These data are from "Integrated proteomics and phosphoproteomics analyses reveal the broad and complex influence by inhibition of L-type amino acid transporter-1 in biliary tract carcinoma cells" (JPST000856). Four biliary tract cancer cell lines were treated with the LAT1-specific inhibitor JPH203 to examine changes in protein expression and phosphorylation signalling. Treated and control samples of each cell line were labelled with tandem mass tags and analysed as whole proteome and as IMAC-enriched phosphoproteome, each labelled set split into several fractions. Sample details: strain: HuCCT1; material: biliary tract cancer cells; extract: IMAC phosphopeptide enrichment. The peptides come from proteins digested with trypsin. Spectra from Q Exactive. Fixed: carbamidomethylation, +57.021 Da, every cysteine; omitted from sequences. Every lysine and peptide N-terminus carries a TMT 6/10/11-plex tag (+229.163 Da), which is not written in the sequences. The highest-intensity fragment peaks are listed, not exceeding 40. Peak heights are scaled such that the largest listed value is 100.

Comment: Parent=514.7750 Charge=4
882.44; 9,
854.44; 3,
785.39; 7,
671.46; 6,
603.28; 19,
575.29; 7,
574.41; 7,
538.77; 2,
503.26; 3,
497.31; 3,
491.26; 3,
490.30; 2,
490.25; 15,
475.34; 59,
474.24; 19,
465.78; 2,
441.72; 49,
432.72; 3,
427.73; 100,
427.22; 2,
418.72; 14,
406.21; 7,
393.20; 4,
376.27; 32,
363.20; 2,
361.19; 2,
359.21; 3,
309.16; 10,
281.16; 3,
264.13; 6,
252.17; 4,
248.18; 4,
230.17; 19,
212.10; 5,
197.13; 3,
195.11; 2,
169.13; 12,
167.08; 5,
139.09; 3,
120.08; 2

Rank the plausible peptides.
EDEIS[Phospho]PPPPNPVVK 0.99

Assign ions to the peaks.
230.17	whole tag
309.16	internal PPN
359.21	b1
376.27	y1
406.21	internal PPPN
474.24	b2
475.34	y2
490.30	y7^2+
503.26	internal PPPPN
574.41	y3
575.29	a3
603.28	b3
671.46	y4
785.39	b5-98
882.44	b6-98

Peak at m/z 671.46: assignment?
It is y4 at m/z 671.46: the last 4 residues (PVVK), charge 1+.

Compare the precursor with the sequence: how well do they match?
Calc. m/z 514.7747, error +0.7 ppm.